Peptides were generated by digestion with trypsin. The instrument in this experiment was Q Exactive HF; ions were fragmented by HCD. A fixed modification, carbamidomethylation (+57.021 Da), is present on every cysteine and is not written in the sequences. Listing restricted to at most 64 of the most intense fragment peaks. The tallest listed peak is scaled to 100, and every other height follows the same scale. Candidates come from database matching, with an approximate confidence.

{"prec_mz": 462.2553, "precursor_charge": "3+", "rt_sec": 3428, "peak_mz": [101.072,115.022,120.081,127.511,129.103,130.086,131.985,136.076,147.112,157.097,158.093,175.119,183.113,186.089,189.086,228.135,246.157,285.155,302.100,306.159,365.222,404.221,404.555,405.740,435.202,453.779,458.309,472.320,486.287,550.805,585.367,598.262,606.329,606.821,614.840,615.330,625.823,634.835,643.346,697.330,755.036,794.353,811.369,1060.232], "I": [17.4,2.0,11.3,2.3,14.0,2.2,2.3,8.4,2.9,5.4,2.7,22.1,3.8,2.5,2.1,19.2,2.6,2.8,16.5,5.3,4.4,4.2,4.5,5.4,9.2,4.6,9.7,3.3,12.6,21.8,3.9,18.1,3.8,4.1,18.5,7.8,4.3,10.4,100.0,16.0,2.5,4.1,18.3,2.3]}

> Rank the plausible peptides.
1. VGQELERDGLLR | 99%

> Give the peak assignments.
101.07 -> immonium Q | 129.10 -> a2 | 157.10 -> b2 | 158.09 -> y1-NH3 | 175.12 -> y1 | 186.09 -> int GQ | 285.16 -> b3 | 365.22 -> y6 2+ | 458.31 -> y4 | 486.29 -> y8 2+ | 550.81 -> y9 2+ | 606.33 -> y10-NH3 2+ | 614.84 -> y10 2+ | 634.84 -> y11-NH3 2+ | 643.35 -> y11 2+

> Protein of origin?
UvrABC system protein B (uvrB, A0A3Q8CJX6, Liquorilactobacillus hordei), residues 168 to 179.

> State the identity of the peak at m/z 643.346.
The peak at m/z 643.346 comes from y11 2+, that is, the last 11 residues (GQELERDGLLR), charge 2+.